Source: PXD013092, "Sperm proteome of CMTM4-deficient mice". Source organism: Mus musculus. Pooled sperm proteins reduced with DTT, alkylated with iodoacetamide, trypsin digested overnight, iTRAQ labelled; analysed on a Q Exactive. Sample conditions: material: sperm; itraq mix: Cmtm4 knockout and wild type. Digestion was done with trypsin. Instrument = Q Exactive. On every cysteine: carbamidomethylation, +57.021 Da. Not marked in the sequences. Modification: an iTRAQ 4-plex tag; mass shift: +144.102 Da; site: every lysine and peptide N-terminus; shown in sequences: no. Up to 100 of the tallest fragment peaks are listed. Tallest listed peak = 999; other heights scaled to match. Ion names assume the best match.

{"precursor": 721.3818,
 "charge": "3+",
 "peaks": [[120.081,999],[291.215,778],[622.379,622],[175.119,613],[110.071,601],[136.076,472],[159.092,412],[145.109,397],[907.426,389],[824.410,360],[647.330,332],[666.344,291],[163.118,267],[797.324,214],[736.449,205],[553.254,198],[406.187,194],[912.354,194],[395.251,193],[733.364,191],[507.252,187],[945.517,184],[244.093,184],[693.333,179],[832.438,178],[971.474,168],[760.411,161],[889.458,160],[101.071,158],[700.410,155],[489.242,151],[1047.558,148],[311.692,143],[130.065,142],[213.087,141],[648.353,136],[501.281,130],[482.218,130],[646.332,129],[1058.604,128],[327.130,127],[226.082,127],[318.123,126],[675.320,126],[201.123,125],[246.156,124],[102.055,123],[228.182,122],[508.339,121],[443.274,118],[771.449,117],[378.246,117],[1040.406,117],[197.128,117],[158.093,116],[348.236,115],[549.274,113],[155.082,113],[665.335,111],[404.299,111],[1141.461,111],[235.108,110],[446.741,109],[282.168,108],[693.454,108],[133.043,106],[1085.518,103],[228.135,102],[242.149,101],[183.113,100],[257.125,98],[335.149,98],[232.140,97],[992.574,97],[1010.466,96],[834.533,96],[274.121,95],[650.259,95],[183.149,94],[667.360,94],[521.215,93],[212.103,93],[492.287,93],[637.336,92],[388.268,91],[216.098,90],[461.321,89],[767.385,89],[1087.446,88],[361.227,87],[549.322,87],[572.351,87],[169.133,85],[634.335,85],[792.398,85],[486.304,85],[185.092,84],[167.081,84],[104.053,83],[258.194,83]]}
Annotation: 175.119 y1, 335.149 y2, 482.218 y3, 553.254 y4, 666.344 y5, 767.385 y6, 824.410 y7, 971.474 y8, 1085.518 y9, 282.168 b1, 395.251 b2, 508.339 b3, 622.379 b4, 311.692 b4^2, 361.227 b5^2, 834.533 b6, 158.093 y1-NH3, 318.123 y2-NH3, 102.055 E immonium, 110.071 H immonium, 120.081 F immonium, 133.043 C(cam) immonium, 145.109 cleaved tag
Best match: HLLNVINENFGTLAFCR (high)
Mass error: +0.5 ppm
Explained intensity: 34%
Protein: Methionine aminopeptidase 2 (Metap2, O08663)
Residues: 401-417